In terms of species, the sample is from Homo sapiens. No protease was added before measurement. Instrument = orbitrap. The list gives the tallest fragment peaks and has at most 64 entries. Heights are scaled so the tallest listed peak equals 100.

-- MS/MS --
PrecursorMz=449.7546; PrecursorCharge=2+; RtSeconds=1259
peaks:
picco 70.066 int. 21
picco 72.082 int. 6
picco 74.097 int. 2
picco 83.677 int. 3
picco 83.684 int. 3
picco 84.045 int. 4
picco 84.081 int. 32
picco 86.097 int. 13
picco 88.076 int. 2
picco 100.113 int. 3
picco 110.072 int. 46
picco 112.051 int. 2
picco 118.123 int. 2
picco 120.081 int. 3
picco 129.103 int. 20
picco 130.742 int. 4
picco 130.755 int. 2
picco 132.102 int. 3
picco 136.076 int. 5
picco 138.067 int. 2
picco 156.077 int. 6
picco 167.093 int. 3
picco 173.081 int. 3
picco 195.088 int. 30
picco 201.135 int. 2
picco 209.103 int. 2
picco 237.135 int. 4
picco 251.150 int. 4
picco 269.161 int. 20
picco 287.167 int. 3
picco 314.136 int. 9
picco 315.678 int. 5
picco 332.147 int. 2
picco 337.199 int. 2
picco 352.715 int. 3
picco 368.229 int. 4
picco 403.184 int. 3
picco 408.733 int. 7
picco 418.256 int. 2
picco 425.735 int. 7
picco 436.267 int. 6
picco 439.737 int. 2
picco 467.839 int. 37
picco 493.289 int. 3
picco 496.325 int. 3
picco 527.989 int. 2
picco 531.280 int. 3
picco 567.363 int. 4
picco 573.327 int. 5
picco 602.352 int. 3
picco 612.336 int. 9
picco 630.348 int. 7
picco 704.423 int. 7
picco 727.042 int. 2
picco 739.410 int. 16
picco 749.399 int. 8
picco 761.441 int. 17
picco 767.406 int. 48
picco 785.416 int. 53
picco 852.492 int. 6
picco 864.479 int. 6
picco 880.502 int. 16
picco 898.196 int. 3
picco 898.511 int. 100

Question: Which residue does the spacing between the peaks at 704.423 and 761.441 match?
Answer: The gap is 57.018, which matches glycine (G), residue mass 57.021.

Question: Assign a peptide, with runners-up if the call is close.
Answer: HGHAKVHL
Posterior probability: 0.99

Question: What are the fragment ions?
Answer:
132.102  y1
269.161  y2
368.229  y3
496.325  y4
567.363  y5
704.423  y6
352.715  y6^2
761.441  y7
195.088  b2
332.147  b3
403.184  b4
531.280  b5
630.348  b6
315.678  b6^2
767.406  b7
251.150  y2-18
314.136  b3-18
612.336  b6-18
749.399  b7-18
167.093  a2
602.352  a6
739.410  a7
337.199  int. HAK
436.267  int. HAKV
72.082  Imm-V
84.081  Imm-K-17
86.097  Imm-L/I
110.072  Imm-H

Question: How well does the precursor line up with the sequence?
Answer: A theoretical m/z of 449.7539 puts the error at +1.5 ppm.

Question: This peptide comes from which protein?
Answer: Eukaryotic translation initiation factor 5A-1 (EIF5A, P63241), residues 51 to 58 (other genes whose proteins hold it: 2).